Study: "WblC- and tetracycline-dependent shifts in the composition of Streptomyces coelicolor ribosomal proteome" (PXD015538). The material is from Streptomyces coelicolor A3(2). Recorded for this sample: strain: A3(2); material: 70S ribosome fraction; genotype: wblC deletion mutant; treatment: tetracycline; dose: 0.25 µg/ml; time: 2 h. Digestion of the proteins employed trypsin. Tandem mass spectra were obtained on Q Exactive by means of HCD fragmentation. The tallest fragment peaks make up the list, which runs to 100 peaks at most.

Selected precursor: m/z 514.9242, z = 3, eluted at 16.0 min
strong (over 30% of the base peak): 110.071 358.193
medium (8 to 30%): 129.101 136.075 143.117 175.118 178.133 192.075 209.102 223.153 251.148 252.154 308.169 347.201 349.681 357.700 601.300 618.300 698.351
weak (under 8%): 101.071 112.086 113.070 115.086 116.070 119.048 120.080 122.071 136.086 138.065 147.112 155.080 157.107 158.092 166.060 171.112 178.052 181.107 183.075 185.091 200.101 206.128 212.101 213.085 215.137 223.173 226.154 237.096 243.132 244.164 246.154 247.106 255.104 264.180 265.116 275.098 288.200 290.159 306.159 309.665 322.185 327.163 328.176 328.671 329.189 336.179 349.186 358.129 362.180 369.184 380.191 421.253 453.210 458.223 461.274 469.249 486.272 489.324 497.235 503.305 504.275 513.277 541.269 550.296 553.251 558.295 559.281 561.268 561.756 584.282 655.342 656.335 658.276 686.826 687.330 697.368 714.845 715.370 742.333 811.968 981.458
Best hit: VAHIEYDPN[+0.9840]RTAR
Certainty: 0.99
Modifications: deamidation on N9; Theoretical neutral mass: 1541.7587 Da; Error: -5.1 ppm; Explained intensity: 77%; Cleavages seen: 10 of 12; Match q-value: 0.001; From protein: Large ribosomal subunit protein uL2 (rplB, Q9L0D7)
Explained peaks:
110.071,imm(H)
112.086,imm(R-NH3)
136.075,imm(Y)
143.117,a2
157.107,y1-H2O
158.092,y1-NH3
171.112,b2
175.118,y1
181.107,internal AH-CO
185.091,internal DP-CO
209.102,internal AH
213.085,internal DP
215.137,internal IE-CO
223.153,internal HI-CO
243.132,internal IE
246.154,y2
251.148,internal HI
252.154,y4 2+
290.159,b3-H2O
308.169,b3
309.665,y5 2+
322.185,internal AHI
329.189,y3-H2O
347.201,y3
349.186,y6-H2O 2+
349.681,y6-NH3 2+
358.193,y6 2+
362.180,internal HIE-H2O
369.184,internal PN[+0.9840]R
380.191,internal HIE
421.253,b4
458.223,y11 3+
486.272,y4-NH3
497.235,y8 2+
503.305,y4
541.269,internal PN[+0.9840]RTA
550.296,b5
553.251,y9-NH3 2+
561.756,y9 2+
601.300,y5-NH3
618.300,y10 2+
686.826,y11 2+
687.330,y11 2+ iso1
697.368,y6-H2O
698.351,y6-NH3